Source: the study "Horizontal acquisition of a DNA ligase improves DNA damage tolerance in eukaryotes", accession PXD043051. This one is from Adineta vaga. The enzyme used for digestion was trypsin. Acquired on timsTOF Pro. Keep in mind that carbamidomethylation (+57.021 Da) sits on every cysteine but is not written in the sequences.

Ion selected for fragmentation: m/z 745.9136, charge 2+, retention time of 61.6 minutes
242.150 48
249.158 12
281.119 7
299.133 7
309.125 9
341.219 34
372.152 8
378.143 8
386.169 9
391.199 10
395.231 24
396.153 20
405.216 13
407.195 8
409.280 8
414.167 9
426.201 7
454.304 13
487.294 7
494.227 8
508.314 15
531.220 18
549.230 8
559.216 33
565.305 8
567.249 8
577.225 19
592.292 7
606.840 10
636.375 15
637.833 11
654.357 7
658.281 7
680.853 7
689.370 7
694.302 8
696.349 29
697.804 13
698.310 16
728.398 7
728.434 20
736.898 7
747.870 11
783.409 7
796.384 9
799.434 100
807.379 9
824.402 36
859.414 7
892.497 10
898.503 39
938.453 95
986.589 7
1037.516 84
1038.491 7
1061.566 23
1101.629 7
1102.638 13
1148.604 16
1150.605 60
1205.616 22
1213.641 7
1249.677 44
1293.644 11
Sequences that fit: {"LQVIVNQMNYLR": "99%"}
Modifications: none | Theoretical neutral mass: 1489.8075 Da | Mass error: +3.4 ppm | Share of listed intensity explained: 42% | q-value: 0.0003
Fragment matches:
565.305  y4
696.349  y5
824.402  y6
938.453  y7
1037.516  y8
1150.605  y9
1249.677  y10
689.370  y11^2
242.150  b2
341.219  b3
454.304  b4
807.379  y6-17
680.853  y11-17^2
736.898  p-18^2
391.199  internal NYL